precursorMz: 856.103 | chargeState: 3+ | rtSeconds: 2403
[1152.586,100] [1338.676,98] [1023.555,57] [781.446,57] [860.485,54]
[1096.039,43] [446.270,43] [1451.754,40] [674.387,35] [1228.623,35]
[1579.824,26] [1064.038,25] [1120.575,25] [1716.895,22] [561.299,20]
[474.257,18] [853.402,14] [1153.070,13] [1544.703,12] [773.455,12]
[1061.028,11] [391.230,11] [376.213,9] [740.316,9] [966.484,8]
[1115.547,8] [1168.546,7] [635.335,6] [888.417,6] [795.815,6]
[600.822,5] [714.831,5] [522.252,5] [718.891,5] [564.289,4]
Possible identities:
* VYIAM[Oxidation]AGQHQIWEYSVLDGITR (99%)
Mods: oxidation on M5
Chemical formula: C116H176N30O34S
Matched intensity: 74%
Cleavages seen: 12 of 21
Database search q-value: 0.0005
Residues whose order the peaks leave open: V1-I3, A4-Q8, G19-R22
Ion assignments: {"446.270": "y4", "561.299": "y5", "674.387": "y6", "773.455": "y7", "860.485": "y8", "888.417": "b15-18^2", "1023.555": "y9", "1061.028": "b18^2", "1064.038": "y19-64^2", "1096.039": "y19^2", "1115.547": "b10", "1152.586": "y10", "1228.623": "b11", "1338.676": "y11", "1451.754": "y12", "1579.824": "y13", "1716.895": "y14"}

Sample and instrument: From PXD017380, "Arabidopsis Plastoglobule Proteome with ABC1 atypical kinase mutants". The biological source of the sample is Arabidopsis thaliana. The sample: strain: Col-0; time: 2.5 weeks growth; medium: soil, 16 hour photoperiod. Digestion protease: trypsin. These spectra were measured on Q Exactive.